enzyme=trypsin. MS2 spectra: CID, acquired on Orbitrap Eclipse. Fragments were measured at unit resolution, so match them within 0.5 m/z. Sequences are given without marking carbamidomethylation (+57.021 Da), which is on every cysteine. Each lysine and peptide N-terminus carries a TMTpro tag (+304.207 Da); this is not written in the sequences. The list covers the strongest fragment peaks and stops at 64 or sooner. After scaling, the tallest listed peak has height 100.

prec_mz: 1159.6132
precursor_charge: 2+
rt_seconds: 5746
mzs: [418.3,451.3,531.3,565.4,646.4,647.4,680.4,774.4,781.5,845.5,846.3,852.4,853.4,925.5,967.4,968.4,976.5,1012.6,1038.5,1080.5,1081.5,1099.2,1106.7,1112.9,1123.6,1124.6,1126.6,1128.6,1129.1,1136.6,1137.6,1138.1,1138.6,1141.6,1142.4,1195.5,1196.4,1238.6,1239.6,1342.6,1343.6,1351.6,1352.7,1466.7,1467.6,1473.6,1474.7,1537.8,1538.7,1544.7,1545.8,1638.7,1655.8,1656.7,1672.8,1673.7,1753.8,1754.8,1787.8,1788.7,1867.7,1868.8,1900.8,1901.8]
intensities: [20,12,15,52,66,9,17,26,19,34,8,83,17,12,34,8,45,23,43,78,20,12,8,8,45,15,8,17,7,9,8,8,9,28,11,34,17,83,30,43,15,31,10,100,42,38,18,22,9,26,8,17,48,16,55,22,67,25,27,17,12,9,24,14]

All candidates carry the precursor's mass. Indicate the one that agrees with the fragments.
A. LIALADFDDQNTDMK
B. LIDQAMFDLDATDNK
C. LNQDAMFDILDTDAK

The peptide is LIDQAMFDLDATDNK (B).

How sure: very high
Labelled peaks:
418.3 → b1
451.3 → y1
531.3 → b2
565.4 → y2
646.4 → b3
647.4 → b3 M+1
680.4 → y3
774.4 → b4
781.5 → y4
845.5 → b5
846.3 → b5 M+1
852.4 → y5
853.4 → y5 M+1
967.4 → y6
968.4 → y6 M+1
976.5 → b6
1080.5 → y7
1081.5 → y7 M+1
1106.7 → b7-17
1123.6 → b7
1124.6 → b7 M+1
1195.5 → y8
1196.4 → y8 M+1
1238.6 → b8
1239.6 → b8 M+1
1342.6 → y9
1343.6 → y9 M+1
1351.6 → b9
1352.7 → b9 M+1
1466.7 → b10
1467.6 → b10 M+1
1473.6 → y10
1474.7 → y10 M+1
1537.8 → b11
1538.7 → b11 M+1
1544.7 → y11
1545.8 → y11 M+1
1638.7 → b12
1655.8 → y12-17
1656.7 → y12-17 M+1
1672.8 → y12
1673.7 → y12 M+1
1753.8 → b13
1754.8 → b13 M+1
1787.8 → y13
1788.7 → y13 M+1
1867.7 → b14
1868.8 → b14 M+1
1900.8 → y14
1901.8 → y14 M+1